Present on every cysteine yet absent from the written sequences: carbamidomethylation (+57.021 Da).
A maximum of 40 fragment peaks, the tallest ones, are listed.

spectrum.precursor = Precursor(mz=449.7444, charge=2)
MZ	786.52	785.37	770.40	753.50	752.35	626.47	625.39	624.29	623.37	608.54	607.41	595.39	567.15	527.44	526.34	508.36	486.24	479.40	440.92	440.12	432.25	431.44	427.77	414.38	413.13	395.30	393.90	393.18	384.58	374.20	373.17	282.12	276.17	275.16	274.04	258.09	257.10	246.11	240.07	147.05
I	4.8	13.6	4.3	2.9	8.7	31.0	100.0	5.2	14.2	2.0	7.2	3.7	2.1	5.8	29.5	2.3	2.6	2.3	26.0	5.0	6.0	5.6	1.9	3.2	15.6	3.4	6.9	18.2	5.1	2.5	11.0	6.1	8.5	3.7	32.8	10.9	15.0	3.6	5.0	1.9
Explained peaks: 147.05 [y1 +K], 526.34 [y5], 625.39 [y6 +V], 785.37 [y7 +C], 393.18 [y7++], 274.04 [b2 +LC], 373.17 [b3 +V], 752.35 [b7], 395.30 [y4-NH3], 508.36 [y5-H2O], 607.41 [y6-H2O], 257.10 [b2-NH3], 246.11 [a2], 440.92 [precursor-H2O++], 374.20 [b3 13C], 527.44 [y5 13C], 608.54 [y6-H2O 13C], 626.47 [y6 13C], 753.50 [b7 13C], 786.52 [y7 13C]
Interpretation: LCVNAPPK
Conf.: 85%
Could also be: none found
Formula: C39H67N11O11S; Protein: Protein FAM98A (FAM98A, Q8NCA5); Taxon: Homo sapiens; Precursor neutral mass: 897.474 Da; Order not fixed by the main ion series: N4-P7

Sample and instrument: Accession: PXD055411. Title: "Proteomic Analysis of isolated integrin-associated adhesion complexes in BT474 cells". The material is from Homo sapiens. Recorded for this sample: strain: BT474; material: isolated integrin-associated adhesion complexes. The mass spectrometer used for acquisition was LTQ FT. Expect fragment mass errors of up to 0.5 m/z.